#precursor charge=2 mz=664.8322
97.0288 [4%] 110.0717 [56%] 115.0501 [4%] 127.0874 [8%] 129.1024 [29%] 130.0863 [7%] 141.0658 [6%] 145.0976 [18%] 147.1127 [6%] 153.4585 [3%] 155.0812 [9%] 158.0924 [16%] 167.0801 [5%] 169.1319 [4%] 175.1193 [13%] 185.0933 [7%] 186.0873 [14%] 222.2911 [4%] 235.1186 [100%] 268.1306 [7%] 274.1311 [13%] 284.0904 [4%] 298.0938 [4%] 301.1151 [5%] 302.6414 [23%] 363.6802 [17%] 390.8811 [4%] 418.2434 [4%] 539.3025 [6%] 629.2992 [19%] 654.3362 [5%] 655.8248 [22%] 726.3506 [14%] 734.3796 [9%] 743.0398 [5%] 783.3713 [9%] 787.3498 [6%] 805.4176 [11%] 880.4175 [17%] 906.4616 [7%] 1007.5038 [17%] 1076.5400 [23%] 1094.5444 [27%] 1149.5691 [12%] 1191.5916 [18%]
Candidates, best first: {"HPSTTASVNSATR": "very high"}
Mods: none | Formula: C53H89N19O21 | Cleavages seen: 7 of 12
Peaks accounted for:
97.0288 [4%](?) 110.0717 [56%](Imm-H) 115.0501 [4%](?) 127.0874 [8%](?) 129.1024 [29%](?) 130.0863 [7%](?) 141.0658 [6%](?) 145.0976 [18%](?) 147.1127 [6%](?) 153.4585 [3%](?) 155.0812 [9%](?) 158.0924 [16%](y1-NH3) 167.0801 [5%](internal-PS-H2O) 169.1319 [4%](?) 175.1193 [13%](y1) 185.0933 [7%](internal-PS) 186.0873 [14%](?) 222.2911 [4%](?) 235.1186 [100%](b2) 268.1306 [7%](?) 274.1311 [13%](?) 284.0904 [4%](?) 298.0938 [4%](?) 301.1151 [5%](?) 302.6414 [23%](?) 363.6802 [17%](?) 390.8811 [4%](?) 418.2434 [4%](?) 539.3025 [6%](?) 629.2992 [19%](?) 654.3362 [5%](?) 655.8248 [22%](precursor-H2O^2+) 726.3506 [14%](?) 734.3796 [9%](y7) 743.0398 [5%](?) 783.3713 [9%](?) 787.3498 [6%](?) 805.4176 [11%](y8) 880.4175 [17%](?) 906.4616 [7%](y9) 1007.5038 [17%](y10) 1076.5400 [23%](y11-H2O) 1094.5444 [27%](y11) 1149.5691 [12%](?) 1191.5916 [18%](y12)

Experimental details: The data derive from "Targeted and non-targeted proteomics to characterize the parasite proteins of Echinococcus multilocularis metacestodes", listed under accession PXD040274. The sample analysed here came from Echinococcus multilocularis. Proteolysis: trypsin. Note that fragmentation was by HCD.